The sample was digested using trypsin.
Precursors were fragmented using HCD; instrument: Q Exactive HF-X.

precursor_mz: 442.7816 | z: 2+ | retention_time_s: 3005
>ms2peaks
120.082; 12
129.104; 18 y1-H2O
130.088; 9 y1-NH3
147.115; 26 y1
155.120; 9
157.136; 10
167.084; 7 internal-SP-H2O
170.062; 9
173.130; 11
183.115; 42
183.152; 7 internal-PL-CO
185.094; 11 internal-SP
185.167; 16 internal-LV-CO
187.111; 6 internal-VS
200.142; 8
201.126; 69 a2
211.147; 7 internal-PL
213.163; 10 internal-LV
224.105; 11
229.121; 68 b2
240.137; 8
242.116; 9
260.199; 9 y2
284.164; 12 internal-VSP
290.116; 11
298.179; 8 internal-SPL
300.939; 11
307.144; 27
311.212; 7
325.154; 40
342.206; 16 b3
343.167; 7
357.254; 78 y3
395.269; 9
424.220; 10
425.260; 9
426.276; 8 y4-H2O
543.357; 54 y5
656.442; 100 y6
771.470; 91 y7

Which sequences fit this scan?
1. LDLVSPLK (prob. 99%)

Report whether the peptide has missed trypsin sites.
Zero.